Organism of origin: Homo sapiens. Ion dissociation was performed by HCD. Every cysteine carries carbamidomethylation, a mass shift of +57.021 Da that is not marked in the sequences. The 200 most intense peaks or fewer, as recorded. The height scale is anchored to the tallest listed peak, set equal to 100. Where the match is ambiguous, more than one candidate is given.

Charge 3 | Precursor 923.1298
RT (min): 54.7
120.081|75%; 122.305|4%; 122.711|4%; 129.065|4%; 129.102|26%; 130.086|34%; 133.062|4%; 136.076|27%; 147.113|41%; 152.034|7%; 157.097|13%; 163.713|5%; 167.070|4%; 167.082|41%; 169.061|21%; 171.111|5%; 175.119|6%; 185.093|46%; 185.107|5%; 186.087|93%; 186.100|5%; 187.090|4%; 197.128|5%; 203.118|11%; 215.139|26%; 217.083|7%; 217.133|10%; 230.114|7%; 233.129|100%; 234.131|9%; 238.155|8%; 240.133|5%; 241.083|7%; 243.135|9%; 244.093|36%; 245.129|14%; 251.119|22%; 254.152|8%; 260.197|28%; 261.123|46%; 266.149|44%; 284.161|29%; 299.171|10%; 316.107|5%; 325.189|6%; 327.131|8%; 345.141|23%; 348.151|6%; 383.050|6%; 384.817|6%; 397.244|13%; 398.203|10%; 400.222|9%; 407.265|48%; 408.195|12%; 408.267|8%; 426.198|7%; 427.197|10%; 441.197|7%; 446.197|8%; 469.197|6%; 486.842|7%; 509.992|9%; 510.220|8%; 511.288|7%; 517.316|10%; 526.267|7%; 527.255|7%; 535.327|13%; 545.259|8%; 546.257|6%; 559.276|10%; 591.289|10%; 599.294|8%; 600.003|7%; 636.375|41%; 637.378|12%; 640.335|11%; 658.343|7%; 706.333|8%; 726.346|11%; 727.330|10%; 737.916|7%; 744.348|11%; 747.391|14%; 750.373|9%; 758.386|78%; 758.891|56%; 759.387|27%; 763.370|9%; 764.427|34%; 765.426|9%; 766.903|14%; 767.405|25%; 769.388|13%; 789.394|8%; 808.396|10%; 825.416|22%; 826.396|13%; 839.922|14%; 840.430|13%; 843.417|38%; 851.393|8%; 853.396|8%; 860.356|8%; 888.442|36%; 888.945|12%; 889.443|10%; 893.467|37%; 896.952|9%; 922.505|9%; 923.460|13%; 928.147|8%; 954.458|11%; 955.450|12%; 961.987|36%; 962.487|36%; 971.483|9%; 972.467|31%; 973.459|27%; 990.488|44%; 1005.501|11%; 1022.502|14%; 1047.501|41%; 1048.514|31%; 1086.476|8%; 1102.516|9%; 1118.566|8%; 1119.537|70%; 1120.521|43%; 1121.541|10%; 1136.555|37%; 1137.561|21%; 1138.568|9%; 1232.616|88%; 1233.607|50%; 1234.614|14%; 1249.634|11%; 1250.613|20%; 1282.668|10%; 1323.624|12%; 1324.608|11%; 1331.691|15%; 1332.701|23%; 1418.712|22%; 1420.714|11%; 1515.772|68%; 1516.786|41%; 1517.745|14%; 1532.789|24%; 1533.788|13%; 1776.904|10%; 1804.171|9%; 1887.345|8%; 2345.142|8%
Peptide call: [Acetyl]-QLTTDQVFPYPSVLNEEQTQFLK [99%]
Mods: acetylation on the N-terminus
Precursor error: -2.8 ppm
Backbone bonds with an ion: 13 of 22
Assigned peaks: 147.113 (y1), 260.197 (y2), 407.265 (y3), 535.327 (y4), 636.375 (y5), 764.427 (y6), 893.467 (y7), 1022.502 (y8), 1136.555 (y9), 1249.634 (y10), 1532.789 (y13), 766.903 (y13(2+)), 896.952 (y15(2+)), 284.161 (b2), 129.102 (y1-H2O), 130.086 (y1-NH3), 747.391 (y6-NH3), 1005.501 (y8-NH3), 1118.566 (y9-H2O), 1119.537 (y9-NH3), 1232.616 (y10-NH3), 1331.691 (y11-NH3), 1418.712 (y12-NH3), 1515.772 (y13-NH3), 758.386 (y13-NH3(2+)), 839.922 (y14-NH3(2+)), 888.442 (y15-NH3(2+)), 961.987 (y16-NH3(2+)), 266.149 (b2-H2O), 157.097 (PS-CO internal), 167.082 (PS-H2O internal), 185.093 (PS internal), 197.128 (LT-H2O internal), 215.139 (LT internal), 217.083 (TD internal), 217.133 (FP-CO internal), 230.114 (QT internal), 233.129 (PY-CO internal), 244.093 (DQ internal), 245.129 (FP internal), 261.123 (PY internal), 327.131 (TDQ-H2O internal), 345.141 (TDQ internal), 397.244 (PSVL internal), 511.288 (PSVLN internal), 120.081 (immonium F), 136.076 (immonium Y), 234.131 (PY-CO internal+i), 408.267 (y3+i), 637.378 (y5+i), 758.891 (y13-NH3(2+)+i), 759.387 (y13-NH3(2+)+2i), 765.426 (y6+i), 767.405 (y13(2+)+i), 840.430 (y14-NH3(2+)+i), 888.945 (y15-NH3(2+)+i), 889.443 (y15-NH3(2+)+2i), 962.487 (y16-NH3(2+)+i), 1137.561 (y9+i), 1138.568 (y9+2i), 1332.701 (y11-NH3+i), 1516.786 (y13-NH3+i), 1533.788 (y13+i)